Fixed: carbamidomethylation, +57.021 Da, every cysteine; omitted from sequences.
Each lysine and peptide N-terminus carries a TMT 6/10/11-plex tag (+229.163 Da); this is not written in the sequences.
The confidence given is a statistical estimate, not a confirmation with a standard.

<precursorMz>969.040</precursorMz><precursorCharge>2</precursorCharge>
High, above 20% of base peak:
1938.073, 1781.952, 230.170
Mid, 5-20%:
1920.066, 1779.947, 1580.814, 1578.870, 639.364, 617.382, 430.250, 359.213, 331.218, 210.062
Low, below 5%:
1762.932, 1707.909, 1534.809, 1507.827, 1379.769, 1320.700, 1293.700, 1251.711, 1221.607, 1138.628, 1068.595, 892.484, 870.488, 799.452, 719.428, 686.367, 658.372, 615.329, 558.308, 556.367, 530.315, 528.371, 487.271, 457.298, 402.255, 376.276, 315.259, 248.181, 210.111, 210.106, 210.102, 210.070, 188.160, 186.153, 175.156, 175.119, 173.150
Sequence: EAGAGALAISVEGPSK + a sodium ion in place of a proton (+21.982 Da) (site open) (confidence 90%)
Neutral mass: 1936.065 Da
Annotated peaks: y_1 (376.28) | y_4 (617.38) | y_9 (1138.63) | y_10 (1251.71) | y_12 (1379.77) | y_14 (1507.83) | y_15 (1578.87) | b_1 (359.21) | b_2 (430.25) | b_3 (487.27) | b_4 (558.31) | b_5 (615.33) | b_6 (686.37) | b_7 (799.45) | b_8 (870.49) | b_12 (1320.70) | a_1 (331.22) | a_2 (402.26) | a_4 (530.32) | a_6 (658.37) | cleaved tag (230.17)

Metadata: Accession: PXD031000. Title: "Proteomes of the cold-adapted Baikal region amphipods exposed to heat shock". Sample details: organism: Eulimnogammarus cyaneus; material: whole body; mixed conditions: heat shock (24.6 °C, 24 h), control 6 °C before and after exposition, pooled reference. Digestion protease: trypsin. Source instrument: Q Exactive. Fragment peaks have been charge-reduced to 1+ wherever their charge could be determined.